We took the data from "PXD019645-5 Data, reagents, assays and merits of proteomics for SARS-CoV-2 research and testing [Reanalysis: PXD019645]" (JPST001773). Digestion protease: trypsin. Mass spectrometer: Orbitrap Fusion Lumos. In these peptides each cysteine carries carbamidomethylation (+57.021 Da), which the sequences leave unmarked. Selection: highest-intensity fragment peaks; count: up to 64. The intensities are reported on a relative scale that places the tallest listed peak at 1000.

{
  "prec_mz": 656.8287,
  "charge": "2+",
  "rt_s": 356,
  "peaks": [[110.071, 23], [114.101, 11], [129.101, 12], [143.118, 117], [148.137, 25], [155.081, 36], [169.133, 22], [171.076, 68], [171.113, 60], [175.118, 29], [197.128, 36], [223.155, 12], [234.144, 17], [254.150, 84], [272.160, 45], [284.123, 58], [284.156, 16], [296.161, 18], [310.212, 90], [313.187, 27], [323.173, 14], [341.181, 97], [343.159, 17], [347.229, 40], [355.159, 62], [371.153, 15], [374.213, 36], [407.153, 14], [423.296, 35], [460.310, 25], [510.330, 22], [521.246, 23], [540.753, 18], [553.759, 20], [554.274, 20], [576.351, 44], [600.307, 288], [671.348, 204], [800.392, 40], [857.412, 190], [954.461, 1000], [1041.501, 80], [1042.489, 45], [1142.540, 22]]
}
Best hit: GLTSPGEAPEAGAR, almost certain
Error: +0.7 ppm | Matched intensity: 79% | Residues whose order the peaks leave open: G1-L2, P9-E10, A11-A13
Identified fragments:
143.118  a2
155.081  internal-PG
171.113  b2
175.118  y1
254.150  b3-18
272.160  b3
284.123  internal-PGE
341.181  b4-18
343.159  internal-TSPG
355.159  internal-PGEA
371.153  internal-SPGE
374.213  y4
521.246  y11^2+
600.307  y6
671.348  y7
800.392  y8
857.412  y9
954.461  y10
1041.501  y11
1142.540  y12